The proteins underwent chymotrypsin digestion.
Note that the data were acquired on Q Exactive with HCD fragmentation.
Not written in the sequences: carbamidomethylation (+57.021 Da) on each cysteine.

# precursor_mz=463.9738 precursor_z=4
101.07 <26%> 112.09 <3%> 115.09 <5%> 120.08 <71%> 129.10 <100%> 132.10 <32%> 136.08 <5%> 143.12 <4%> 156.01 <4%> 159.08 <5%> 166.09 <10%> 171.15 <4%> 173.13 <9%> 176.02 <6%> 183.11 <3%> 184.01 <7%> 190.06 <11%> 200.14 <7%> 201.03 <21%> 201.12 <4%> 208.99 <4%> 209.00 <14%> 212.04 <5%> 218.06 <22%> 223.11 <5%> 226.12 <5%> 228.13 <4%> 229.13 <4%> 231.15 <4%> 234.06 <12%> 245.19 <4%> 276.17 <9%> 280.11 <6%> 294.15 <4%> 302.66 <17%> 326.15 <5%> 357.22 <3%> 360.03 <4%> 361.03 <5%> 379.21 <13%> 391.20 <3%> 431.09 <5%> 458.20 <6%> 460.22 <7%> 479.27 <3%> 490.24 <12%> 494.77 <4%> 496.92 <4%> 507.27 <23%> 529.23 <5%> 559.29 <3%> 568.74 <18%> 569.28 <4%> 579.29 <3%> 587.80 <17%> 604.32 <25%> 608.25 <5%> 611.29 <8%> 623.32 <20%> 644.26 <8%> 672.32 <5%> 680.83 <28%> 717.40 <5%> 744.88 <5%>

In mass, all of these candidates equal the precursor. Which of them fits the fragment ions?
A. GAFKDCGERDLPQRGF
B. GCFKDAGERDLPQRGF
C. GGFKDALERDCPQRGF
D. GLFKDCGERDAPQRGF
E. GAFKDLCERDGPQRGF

B, GCFKDAGERDLPQRGF.

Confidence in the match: 99%
Matched peaks: 166.09 y1, 223.11 y2, 379.21 y3, 507.27 y4, 604.32 y5, 302.66 y5++, 717.40 y6, 494.77 y8++, 559.29 y9++, 587.80 y10++, 623.32 y11++, 680.83 y12++, 744.88 y13++, 496.92 y13+++, 218.06 b2, 608.25 b5, 568.74 b10++, 490.24 y4-NH3, 294.15 y5-NH3++, 579.29 y10-NH3++, 672.32 y12-NH3++, 190.06 a2, 226.12 int(PQ), 276.17 int(FK), 391.20 int(FKD), 458.20 int(GERD), 101.07 imm. Q, 112.09 imm. R-NH3, 120.08 imm. F